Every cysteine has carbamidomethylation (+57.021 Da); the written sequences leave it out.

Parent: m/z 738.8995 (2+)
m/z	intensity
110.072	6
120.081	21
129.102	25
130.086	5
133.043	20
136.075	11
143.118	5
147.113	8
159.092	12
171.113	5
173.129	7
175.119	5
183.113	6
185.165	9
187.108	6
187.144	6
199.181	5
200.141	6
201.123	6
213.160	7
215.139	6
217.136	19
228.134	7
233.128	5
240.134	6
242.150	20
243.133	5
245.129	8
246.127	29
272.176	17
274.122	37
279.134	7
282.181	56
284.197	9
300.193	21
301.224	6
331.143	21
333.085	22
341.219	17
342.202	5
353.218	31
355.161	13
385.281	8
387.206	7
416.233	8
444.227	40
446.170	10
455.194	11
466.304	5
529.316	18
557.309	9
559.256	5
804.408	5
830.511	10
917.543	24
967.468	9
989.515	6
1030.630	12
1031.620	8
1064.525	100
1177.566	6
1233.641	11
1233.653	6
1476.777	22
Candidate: VSLLPYIENTAEK
Reliability: 0.99
PTMs: none; Precursor mass error: -1.8 ppm; Bonds covered: 6 of 12; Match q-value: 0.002; From protein: Dynactin subunit 4 (NEMVEDRAFT_v1g128647, A7SR94); Position in protein: 385-397; Protein's organism: Nematostella vectensis; Observed mass: 1475.784 Da
Peaks accounted for:
y1-H2O 129.102
y1-NH3 130.086
immonium Y 136.075
y1 147.113
b2 187.108
b3-H2O 282.181
b3 300.193
y7 804.408
y8 967.468
y9 1064.525

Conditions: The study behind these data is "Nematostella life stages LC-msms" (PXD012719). The sample originates from Nematostella vectensis. The proteins underwent trypsin digestion. MS instrument: Q Exactive. Multiply charged fragments may be listed at their singly charged m/z, since the data were charge-deconvoluted.